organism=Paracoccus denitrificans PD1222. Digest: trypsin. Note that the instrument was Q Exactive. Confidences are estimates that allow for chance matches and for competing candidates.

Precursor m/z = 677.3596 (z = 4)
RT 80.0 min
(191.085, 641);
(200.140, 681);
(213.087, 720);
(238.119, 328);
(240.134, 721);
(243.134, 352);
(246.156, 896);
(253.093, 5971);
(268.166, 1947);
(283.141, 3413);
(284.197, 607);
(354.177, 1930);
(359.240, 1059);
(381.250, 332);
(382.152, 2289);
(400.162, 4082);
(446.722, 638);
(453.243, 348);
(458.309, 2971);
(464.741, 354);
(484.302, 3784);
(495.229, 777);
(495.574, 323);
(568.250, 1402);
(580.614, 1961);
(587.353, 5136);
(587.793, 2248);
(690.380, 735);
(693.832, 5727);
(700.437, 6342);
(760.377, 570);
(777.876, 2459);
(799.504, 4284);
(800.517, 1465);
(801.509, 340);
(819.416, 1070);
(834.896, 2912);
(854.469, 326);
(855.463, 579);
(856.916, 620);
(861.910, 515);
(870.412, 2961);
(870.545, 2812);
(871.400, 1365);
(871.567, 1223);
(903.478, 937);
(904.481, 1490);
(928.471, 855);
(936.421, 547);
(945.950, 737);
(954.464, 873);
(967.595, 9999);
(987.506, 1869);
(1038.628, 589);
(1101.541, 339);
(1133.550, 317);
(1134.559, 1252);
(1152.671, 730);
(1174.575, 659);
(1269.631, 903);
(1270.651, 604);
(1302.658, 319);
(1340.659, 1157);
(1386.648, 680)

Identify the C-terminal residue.
Arginine, written R.

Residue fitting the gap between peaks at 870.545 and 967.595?
For a gap of 97.050, the match is proline (P), with residue mass 97.053.

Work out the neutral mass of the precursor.
2705.409 Da, calculated as (m/z − 1.00728) × 4.

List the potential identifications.
HDFPAPARPGQPDPANAPAVIEVIAR
Confidence in the match: firm

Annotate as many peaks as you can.
246.156 = y(2) | 359.240 = y(3) | 458.309 = y(4) | 587.353 = y(5) | 700.437 = y(6) | 799.504 = y(7) | 870.545 = y(8) | 967.595 = y(9) | 484.302 = y(9)²⁺ | 1038.628 = y(10) | 1152.671 = y(11) | 253.093 = b(2) | 400.162 = b(3) | 568.250 = b(5) | 446.722 = b(8)²⁺ | 1174.575 = b(11) | 587.793 = b(11)²⁺ | 1386.648 = b(13) | 693.832 = b(13)²⁺ | 777.876 = b(15)²⁺ | 834.896 = b(16)²⁺ | 870.412 = b(17)²⁺ | 580.614 = b(17)³⁺ | 954.464 = b(19)²⁺ | 382.152 = b(3)-H2O | 861.910 = b(17)-NH3²⁺ | 945.950 = b(19)-NH3²⁺ | 213.087 = internal PD | 240.134 = internal APA | 243.134 = internal IE | 268.166 = internal PAV | 283.141 = internal PGQ | 284.197 = internal AVI | 354.177 = internal PANA | 381.250 = internal PAVI

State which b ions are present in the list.
b2, b3, b5, b8, b11, b13, b15, b16, b17 and b19.

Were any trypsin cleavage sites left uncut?
No site was missed.

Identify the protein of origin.
4-hydroxythreonine-4-phosphate dehydrogenase (pdxA, A1B0G5), residues 67 to 92.

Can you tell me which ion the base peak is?
The signal at m/z 967.595 corresponds to y(9), namely the last 9 residues (PAVIEVIAR), charge 1+.